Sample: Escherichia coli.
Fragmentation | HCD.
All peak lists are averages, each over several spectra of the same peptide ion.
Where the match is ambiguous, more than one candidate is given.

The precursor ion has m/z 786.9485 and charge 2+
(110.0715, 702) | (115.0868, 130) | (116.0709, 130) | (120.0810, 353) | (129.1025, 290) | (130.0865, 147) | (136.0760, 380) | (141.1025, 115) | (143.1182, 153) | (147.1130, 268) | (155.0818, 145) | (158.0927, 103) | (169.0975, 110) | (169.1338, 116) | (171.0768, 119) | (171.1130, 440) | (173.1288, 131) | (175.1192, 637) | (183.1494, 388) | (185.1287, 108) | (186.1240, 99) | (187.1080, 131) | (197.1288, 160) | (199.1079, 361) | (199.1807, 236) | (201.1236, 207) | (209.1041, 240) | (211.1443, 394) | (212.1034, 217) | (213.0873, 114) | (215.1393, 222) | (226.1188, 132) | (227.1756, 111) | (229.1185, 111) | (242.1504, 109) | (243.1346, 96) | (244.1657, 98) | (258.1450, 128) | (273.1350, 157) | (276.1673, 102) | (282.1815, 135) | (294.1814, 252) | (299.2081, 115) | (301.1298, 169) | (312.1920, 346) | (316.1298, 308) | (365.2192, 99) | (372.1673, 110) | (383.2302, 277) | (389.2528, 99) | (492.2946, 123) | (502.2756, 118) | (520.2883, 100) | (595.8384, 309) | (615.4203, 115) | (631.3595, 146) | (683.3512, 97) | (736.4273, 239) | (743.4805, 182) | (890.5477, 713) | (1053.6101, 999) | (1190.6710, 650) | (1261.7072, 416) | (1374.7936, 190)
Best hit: TPLAHYFQLLLTR
Probability correct: 0.99
Mods: none | Chemical formula: C75H117N19O18 | Backbone bonds with an ion: 11 of 12 | Taxon: Escherichia coli | Residues whose order the peaks leave open: none
Annotated peaks:
110.0715 → Imm-H
120.0810 → Imm-F
136.0760 → Imm-Y
158.0927 → y1-NH3+
171.1130 → a2+
175.1192 → y1+
183.1494 → int. PL-CO
185.1287 → int. LA
197.1288 → int. LT-H2O
199.1079 → b2+
199.1807 → int. LL-CO
209.1041 → int. AH
211.1443 → int. PL
215.1393 → int. LT
227.1756 → int. LL
242.1504 → int. QL
273.1350 → int. HY-CO
276.1673 → y2+
282.1815 → int. PLA
294.1814 → b3-H2O+
301.1298 → int. HY
312.1920 → b3+
365.2192 → b4-H2O+
372.1673 → int. AHY
383.2302 → b4+
389.2528 → y3+
492.2946 → a5+
502.2756 → b5-H2O+
520.2883 → b5+
595.8384 → y9++
615.4203 → y5+
631.3595 → y10++
683.3512 → b6+
736.4273 → y12++
743.4805 → y6+
890.5477 → y7+
1053.6101 → y8+
1190.6710 → y9+
1261.7072 → y10+
1374.7936 → y11+